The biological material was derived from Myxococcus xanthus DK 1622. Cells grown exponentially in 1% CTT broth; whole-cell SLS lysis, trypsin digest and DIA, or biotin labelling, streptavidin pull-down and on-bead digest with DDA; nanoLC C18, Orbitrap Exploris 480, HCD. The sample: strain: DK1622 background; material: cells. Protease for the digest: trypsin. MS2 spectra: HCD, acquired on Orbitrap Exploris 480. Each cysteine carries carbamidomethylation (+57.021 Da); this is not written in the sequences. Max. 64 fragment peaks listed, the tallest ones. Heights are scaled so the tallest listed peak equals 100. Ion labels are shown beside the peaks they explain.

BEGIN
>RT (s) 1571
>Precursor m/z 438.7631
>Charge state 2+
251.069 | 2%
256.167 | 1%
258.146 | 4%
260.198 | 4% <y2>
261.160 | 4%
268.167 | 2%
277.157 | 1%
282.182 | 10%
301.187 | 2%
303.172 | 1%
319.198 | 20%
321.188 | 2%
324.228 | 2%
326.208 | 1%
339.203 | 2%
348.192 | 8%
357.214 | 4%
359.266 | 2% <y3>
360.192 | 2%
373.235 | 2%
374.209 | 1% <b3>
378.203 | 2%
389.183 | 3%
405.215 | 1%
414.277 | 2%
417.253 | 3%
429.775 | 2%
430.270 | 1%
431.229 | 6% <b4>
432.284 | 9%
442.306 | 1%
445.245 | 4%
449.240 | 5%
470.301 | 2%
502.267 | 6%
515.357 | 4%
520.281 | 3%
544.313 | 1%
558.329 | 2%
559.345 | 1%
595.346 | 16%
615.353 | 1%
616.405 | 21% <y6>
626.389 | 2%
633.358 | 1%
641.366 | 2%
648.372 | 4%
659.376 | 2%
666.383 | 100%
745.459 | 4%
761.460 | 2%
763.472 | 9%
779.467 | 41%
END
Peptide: YPIGSVIK
Estimated confidence: 85%
PTMs: none
Elemental formula: C42H69N9O11
Precursor mass error: -0.0 ppm
Matched intensity: 10%
Backbone bonds with an ion: 5 of 7
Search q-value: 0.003
Species: Myxococcus xanthus
Measured neutral mass: 875.512 Da
Residues the ladder does not order: Y1-P2, I7-K8